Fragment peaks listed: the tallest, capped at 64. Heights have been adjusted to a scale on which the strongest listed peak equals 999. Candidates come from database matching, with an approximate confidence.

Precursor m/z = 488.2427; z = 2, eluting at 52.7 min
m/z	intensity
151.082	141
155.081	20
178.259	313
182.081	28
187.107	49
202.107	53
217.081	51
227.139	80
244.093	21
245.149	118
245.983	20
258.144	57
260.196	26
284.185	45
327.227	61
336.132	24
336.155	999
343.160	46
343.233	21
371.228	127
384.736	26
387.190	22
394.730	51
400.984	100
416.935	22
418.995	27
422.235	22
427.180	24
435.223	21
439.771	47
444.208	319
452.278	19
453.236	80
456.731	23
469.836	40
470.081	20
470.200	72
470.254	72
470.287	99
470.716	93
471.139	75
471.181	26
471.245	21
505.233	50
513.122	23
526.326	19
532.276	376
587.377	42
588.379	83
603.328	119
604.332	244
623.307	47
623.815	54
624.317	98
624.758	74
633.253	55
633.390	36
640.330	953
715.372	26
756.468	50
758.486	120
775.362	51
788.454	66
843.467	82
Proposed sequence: SLNEPVPGY
ID confidence: confident, 99%
Lower-ranked matches: -
Chemical formula: C44H66N10O15; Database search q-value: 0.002; Order not fixed by the main ion series: S1-L2, N3-E4, P7-G8
Ion assignments:
151.082	141	n/a
155.081	20	internal PG
178.259	313	n/a
182.081	28	y1
187.107	49	n/a
202.107	53	n/a
217.081	51	n/a
227.139	80	n/a
244.093	21	internal NE
245.149	118	n/a
245.983	20	n/a
258.144	57	n/a
260.196	26	n/a
284.185	45	n/a
327.227	61	n/a
336.132	24	n/a
336.155	999	y3
343.160	46	n/a
343.233	21	n/a
371.228	127	n/a
384.736	26	n/a
387.190	22	n/a
394.730	51	n/a
400.984	100	n/a
416.935	22	n/a
418.995	27	n/a
422.235	22	n/a
427.180	24	b4-NH3
435.223	21	y4
439.771	47	n/a
444.208	319	b4
452.278	19	n/a
453.236	80	n/a
456.731	23	n/a
469.836	40	n/a
470.081	20	n/a
470.200	72	n/a
470.254	72	n/a
470.287	99	n/a
470.716	93	n/a
471.139	75	n/a
471.181	26	n/a
471.245	21	n/a
505.233	50	n/a
513.122	23	n/a
526.326	19	n/a
532.276	376	y5
587.377	42	n/a
588.379	83	n/a
603.328	119	n/a
604.332	244	n/a
623.307	47	b6-NH3
623.815	54	n/a
624.317	98	n/a
624.758	74	n/a
633.253	55	n/a
633.390	36	n/a
640.330	953	b6
715.372	26	n/a
756.468	50	n/a
758.486	120	n/a
775.362	51	y7
788.454	66	n/a
843.467	82	n/a

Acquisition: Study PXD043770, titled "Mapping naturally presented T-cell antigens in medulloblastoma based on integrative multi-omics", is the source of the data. Source organism: Homo sapiens. Sample details: material: brain tumor tissue; clinical group: medulloblastoma; extract: HLA class I immunoprecipitation (W6/32). These are peptides measured without any protease digest. Acquisition: CID on Orbitrap Fusion Lumos.